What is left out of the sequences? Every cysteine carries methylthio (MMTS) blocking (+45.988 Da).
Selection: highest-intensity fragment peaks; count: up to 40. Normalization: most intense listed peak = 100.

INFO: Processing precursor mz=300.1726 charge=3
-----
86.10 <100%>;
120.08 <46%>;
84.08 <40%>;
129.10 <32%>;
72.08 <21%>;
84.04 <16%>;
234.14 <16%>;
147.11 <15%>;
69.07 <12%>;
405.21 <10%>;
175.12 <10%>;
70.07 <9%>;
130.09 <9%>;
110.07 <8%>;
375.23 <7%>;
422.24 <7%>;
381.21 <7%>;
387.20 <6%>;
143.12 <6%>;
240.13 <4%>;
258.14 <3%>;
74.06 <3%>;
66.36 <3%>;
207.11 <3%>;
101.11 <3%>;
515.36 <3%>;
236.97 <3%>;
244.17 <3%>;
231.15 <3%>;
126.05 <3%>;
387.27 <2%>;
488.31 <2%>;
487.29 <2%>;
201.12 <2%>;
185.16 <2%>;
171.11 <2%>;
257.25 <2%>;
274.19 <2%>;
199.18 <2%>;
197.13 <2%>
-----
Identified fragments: 147.11 [y1], 74.06 [y1²⁺], 234.14 [y2], 381.21 [y3], 258.14 [b2], 405.21 [b3], 129.10 [y1-H2O], 130.09 [y1-NH3], 240.13 [b2-H2O], 387.20 [b3-H2O], 101.11 [a1], 84.04 [E-H2O immonium], 84.08 [K-NH3 immonium], 86.10 [L/I immonium], 120.08 [F immonium]
Candidate sequences:
#1 KEFIFSK, probability 0.95
Modified residues: none | Elemental formula: C44H67N9O11 | Calculated monoisotopic mass: 897.4960 Da | Mass error: -0.0 ppm | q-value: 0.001 | Protein: Multifunctional tryptophan biosynthesis protein (TRP3, P00937) | Location: 343-349 | Taxon: Saccharomyces cerevisiae | Measured neutral mass: 897.496 Da

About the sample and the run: The origin of the sample is Saccharomyces cerevisiae. The sample: material: whole cell lysate, affinity pulldown eluate; medium: YPD; time: mid-exponential phase. Cleaved with trypsin. The instrument was Q Exactive.